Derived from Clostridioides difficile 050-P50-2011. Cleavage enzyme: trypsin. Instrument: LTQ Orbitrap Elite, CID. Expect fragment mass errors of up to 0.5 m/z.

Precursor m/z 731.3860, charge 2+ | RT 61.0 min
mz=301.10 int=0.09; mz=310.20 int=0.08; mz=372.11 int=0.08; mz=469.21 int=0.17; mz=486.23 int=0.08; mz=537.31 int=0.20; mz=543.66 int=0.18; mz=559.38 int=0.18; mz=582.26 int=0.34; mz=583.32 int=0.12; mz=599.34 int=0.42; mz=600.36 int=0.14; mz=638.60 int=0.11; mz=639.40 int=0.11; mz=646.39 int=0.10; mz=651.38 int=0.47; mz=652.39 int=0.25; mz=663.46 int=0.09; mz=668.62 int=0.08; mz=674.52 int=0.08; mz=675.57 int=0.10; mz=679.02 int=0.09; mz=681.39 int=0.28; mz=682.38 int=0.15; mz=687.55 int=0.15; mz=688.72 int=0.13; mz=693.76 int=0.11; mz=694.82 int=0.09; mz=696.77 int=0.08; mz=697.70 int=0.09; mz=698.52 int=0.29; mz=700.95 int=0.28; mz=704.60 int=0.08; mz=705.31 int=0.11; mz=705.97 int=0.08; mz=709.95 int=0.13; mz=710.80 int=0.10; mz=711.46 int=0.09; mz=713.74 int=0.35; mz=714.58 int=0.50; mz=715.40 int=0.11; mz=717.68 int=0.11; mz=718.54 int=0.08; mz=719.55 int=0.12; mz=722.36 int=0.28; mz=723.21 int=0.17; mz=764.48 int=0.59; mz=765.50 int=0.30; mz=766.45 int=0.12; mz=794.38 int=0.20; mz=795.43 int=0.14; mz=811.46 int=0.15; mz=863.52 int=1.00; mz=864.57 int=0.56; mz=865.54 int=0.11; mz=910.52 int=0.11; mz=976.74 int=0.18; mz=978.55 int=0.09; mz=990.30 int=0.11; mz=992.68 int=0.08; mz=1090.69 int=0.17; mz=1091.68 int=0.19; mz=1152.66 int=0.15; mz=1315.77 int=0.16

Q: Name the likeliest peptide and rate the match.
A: DANANIVLNNLYK
Chance of being right: 99%

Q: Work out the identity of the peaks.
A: y2 310.20, y4 537.31, y5 651.38, y6 764.48, y7 863.52, y8 976.74, y9 1090.69, y11++ 638.60, b3 301.10, b4 372.11, b5 486.23, b6 599.34, b7 698.52, b8 811.46, b11 1152.66, b12 1315.77, b5-NH3 469.21, b6-NH3 582.26, b7-NH3 681.39, b8-NH3 794.38, p-H2O++ 722.36, b6-NH3 isotope 583.32, b6 isotope 600.36, y5 isotope 652.39, b7-NH3 isotope 682.38, y6 isotope 765.50, y7 isotope 864.57